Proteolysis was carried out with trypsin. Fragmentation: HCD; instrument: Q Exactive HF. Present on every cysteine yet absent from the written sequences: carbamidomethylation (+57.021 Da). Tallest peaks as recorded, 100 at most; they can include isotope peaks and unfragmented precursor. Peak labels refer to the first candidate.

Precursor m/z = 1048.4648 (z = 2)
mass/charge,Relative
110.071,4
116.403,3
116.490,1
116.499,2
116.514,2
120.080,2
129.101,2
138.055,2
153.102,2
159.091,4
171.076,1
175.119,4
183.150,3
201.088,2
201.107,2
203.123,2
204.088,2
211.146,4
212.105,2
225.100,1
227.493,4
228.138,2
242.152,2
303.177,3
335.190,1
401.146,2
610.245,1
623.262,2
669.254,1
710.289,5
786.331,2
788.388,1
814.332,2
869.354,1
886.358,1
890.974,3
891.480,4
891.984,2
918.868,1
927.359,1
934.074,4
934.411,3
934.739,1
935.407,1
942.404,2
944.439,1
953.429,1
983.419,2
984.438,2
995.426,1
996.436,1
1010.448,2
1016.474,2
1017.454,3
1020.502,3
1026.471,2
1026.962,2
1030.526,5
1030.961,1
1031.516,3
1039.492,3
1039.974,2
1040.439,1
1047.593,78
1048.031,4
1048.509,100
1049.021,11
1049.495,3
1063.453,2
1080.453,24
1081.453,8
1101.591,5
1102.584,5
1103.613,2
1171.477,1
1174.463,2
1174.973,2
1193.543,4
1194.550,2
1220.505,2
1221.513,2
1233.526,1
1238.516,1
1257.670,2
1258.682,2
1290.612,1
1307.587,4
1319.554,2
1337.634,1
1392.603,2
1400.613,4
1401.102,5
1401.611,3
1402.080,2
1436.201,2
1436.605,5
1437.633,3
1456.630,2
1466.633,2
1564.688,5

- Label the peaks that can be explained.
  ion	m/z
y9	1080.453
y9 13C	1081.453
y13	1564.688
y6	710.289
y11	1307.587
y1	175.119
y10	1193.543
b2	201.088
b9	1016.474
y8	983.419
y10 13C	1194.550
b13-NH3	1456.630
b4-H2O	401.146
y5	623.262
b8-NH3	886.358

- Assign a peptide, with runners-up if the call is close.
  EAMSLQENLPCISCSSNR, probability 99%

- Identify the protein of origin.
  Plexin-B2 (PLXNB2, G3X755), residues 716 to 733.

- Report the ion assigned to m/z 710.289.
  The peak at m/z 710.289 comes from y6, that is, the last 6 residues (SCSSNR), charge 1+.